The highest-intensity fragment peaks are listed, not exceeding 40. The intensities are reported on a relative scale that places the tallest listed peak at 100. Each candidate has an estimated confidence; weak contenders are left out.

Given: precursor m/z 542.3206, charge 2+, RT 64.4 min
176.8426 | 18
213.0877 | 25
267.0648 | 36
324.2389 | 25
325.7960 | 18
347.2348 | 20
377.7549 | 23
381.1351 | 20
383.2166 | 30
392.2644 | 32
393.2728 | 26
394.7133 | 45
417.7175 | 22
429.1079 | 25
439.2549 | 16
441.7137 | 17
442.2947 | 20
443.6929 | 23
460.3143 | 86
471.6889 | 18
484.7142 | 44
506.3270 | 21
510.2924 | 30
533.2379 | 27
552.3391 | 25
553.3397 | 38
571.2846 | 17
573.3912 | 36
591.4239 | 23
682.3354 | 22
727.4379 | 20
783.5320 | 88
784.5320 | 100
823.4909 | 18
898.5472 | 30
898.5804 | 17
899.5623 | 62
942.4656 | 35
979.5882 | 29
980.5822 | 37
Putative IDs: {"NADPLLISLK": 0.99}
PTMs: none; Precursor mass error: -6.4 ppm; Intensity explained: 28%; Bond coverage: 5 of 9; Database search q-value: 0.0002; Protein match: Coronin (CORO1C, A0AAA9SY31); Taxon: Bos taurus; Precursor neutral mass: 1082.627 Da
What each peak is:
347.2348: y3
381.1351: b4-NH3
392.2644: y7++
439.2549: int. DPLL
442.2947: y4-H2O
460.3143: y4
573.3912: y5
783.5320: y7
898.5472: y8

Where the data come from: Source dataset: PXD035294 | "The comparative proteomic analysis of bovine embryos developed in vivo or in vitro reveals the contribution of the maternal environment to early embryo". Biological source: Bos taurus. Digestion was done with trypsin. MS used: timsTOF.